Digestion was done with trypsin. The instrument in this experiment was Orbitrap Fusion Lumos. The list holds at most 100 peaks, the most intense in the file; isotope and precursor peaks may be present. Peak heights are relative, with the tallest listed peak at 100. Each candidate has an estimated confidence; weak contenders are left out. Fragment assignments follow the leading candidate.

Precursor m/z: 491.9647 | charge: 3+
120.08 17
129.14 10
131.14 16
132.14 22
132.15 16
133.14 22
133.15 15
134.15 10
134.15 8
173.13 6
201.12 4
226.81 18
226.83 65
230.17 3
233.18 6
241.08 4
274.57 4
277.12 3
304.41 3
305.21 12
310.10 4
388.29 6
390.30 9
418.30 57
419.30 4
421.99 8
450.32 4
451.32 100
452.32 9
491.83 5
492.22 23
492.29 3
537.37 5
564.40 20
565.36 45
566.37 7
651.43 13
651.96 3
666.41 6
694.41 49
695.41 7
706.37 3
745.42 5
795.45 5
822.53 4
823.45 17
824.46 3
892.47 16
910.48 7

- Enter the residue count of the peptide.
  7 residues long.

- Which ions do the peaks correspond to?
  451.32 y1; 418.30 b1; 694.41 b3; 565.36 b2; 133.14 tag reporter; 132.14 tag reporter; 564.40 y2; 120.08 Imm-F; 823.45 b4; 132.15 tag reporter; 131.14 tag reporter; 892.47 b5-H2O; 133.15 tag reporter; 651.43 y3; 305.21 intact tag; 134.15 tag reporter; 129.14 tag reporter; 390.30 a1; 452.32 y1 iso1; 134.15 tag reporter; 566.37 b2 iso1; 910.48 b5; 695.41 b3 iso1; 666.41 a3; 173.13 int. SL-CO; 537.37 a2; 795.45 a4; 419.30 b1 iso1; 201.12 int. SL; 277.12 int. FE; 824.46 b4 iso1

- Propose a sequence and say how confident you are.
  (tmtpro)-LFEESLK(tmtpro) (0.99)

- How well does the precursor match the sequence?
  Theory gives m/z 491.9651; the error is then -0.9 ppm.

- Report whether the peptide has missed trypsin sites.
  The peptide contains none.